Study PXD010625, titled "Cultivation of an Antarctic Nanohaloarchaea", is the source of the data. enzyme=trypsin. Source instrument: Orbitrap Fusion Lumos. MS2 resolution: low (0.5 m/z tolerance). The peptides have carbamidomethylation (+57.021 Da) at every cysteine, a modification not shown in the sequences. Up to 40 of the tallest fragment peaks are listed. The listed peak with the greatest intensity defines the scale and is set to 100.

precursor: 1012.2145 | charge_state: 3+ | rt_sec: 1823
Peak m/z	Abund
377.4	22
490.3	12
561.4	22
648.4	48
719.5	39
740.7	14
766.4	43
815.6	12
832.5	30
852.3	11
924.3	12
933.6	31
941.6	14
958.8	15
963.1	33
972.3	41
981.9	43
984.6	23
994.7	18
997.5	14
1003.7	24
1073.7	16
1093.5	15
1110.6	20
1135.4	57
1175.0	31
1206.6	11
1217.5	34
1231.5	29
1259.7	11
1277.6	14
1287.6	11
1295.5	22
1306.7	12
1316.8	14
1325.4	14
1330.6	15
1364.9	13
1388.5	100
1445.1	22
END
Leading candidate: TRKPAPDSRPVVLTIAGSDSGGGAGIQADLK 90%
Mods: none
Formula: C129H220N40O44
Theoretical neutral mass: 3033.6207 Da
Mass error: +0.3 ppm
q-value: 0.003
Neutral mass: 3033.622 Da
Specificity: one end was not made by the enzyme
Annotation: 1388.5 (b(29)++) | 1135.4 (y(24)++) | 766.4 (b(7)) | 981.9 (b(19)++) | 1175.0 (b(25)++) | 1231.5 (b(26)++) | 1295.5 (b(27)++) | 1445.1 (b(30)++) | 1110.6 (b(23)++) | 1073.7 (y(12)) | 1330.6 (b(28)++) | 1325.4 (y(28)++) | 740.7 (b(23)+++) | 815.6 (y(8)) | 924.3 (b(18)++) | 1287.6 (b(12)-NH3) | 852.3 (b(16)++)